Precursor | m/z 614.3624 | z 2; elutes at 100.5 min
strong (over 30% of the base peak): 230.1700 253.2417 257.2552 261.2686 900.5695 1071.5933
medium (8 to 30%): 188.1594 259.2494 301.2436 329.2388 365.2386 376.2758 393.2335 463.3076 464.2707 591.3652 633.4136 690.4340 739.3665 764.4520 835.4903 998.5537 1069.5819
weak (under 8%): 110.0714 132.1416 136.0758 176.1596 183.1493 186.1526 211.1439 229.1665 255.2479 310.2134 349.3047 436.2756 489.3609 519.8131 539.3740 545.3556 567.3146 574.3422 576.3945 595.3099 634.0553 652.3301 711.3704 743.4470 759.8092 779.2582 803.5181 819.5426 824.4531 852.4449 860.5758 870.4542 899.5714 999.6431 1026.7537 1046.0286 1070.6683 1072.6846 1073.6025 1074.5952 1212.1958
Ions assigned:
* 376.2758 = y1
* 489.3609 = y2
* 576.3945 = y3
* 633.4136 = y4
* 764.4520 = y5
* 835.4903 = y6
* 393.2335 = b1
* 464.2707 = b2
* 595.3099 = b3
* 652.3301 = b4
* 739.3665 = b5
* 852.4449 = b6
* 365.2386 = a1
* 436.2756 = a2
* 567.3146 = a3
* 711.3704 = a5
* 824.4531 = a6
* 136.0758 = imm. Y
* 230.1700 = intact tag
Rank 1: [TMT6plex]-YAMGSLK[TMT6plex]
Probability: 0.99
Modifications: a TMT 6/10/11-plex tag on the N-terminus and a TMT 6/10/11-plex tag on K7; Molecular formula: C50[13C]8H96N10[15N]2O14S; Precursor error: +0.3 ppm; Cleavages seen: 6 of 6; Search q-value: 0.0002

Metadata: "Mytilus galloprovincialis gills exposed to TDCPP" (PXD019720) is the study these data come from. Origin (species): Mytilus galloprovincialis. Experimental condition: run type: fraction series; material: gills; mixed conditions: control, solvent control (acetone) and TDCPP 10 µg/L at 7 and 28 days; extract: high pH reversed-phase peptide fraction; fraction: fraction 7. The digesting enzyme was trypsin. The measurements were made on LTQ Orbitrap Elite.